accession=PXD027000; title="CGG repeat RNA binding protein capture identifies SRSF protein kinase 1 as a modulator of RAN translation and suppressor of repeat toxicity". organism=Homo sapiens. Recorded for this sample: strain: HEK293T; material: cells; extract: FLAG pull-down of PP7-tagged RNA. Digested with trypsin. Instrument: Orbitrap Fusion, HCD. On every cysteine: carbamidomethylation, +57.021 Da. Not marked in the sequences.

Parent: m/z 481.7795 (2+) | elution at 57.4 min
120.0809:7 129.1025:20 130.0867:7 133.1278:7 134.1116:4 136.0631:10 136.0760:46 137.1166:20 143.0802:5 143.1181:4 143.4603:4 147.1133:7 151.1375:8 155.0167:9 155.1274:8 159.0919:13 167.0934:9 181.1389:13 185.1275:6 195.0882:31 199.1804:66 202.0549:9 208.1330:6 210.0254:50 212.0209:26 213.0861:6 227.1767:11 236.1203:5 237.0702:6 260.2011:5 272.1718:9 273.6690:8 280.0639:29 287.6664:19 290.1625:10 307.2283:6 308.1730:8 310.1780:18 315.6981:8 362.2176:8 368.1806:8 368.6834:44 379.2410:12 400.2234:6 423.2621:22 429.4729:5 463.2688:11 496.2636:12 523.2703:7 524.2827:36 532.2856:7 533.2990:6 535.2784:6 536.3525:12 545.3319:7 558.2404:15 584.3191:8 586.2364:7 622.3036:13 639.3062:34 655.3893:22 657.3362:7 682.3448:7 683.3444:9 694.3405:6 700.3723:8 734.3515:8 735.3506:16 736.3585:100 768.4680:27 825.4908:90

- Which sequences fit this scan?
  1. HGLYLPTR[Label:13C(6)], 99%

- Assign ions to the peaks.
  181.1389 (y1), 379.2410 (y3), 655.3893 (y5), 768.4680 (y6), 825.4908 (y7), 195.0882 (b2), 308.1730 (b3), 236.1203 (b4(2+)), 584.3191 (b5), 362.2176 (y3-NH3), 290.1625 (b3-H2O), 167.0934 (a2), 136.0760 (Imm-Y)

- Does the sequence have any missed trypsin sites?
  No missed sites.

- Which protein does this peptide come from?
  Fatty acid synthase (FASN, P49327), residues 1044 to 1051.